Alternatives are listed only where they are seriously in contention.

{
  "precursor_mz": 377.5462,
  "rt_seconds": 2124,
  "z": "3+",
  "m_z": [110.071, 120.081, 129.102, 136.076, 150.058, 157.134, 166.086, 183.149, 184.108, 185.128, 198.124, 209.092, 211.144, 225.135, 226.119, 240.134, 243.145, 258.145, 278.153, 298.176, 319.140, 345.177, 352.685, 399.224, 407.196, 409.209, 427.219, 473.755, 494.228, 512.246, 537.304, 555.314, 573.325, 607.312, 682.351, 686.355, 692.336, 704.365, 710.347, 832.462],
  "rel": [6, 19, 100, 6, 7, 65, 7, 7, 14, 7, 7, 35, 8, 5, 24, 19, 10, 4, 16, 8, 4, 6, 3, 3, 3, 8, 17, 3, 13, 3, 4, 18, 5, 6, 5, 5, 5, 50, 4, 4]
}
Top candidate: AINKPLSEKM (prob. 0.99)
Mods: none; Calculated mass: 1129.6165 Da; Precursor error: +0.2 ppm; Bonds covered: 8 of 9; Source protein: Cytochrome P450 1A2 (CYP1A2, P05177); Neutral mass: 1129.617 Da
Assignments: {"a2": 157.134, "y6": 704.365, "internal-PLSEK": 555.314, "internal-PLSE": 427.219, "y2": 278.153, "y4": 494.228, "internal-PLS": 298.176, "y1": 150.058, "b2": 185.128, "y5": 607.312, "internal-SEK": 345.177, "y6-H2O": 686.355, "y7": 832.462, "y6²⁺": 352.685, "y8²⁺": 473.755, "y3": 407.196}

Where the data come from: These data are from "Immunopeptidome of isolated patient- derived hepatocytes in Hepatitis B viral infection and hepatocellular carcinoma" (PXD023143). The sample derives from Homo sapiens. Sample details: extract: HLA-I bound peptides (immunoprecipitation). Prep note: protease digestion skipped. These are HCD spectra acquired on Orbitrap Fusion Lumos.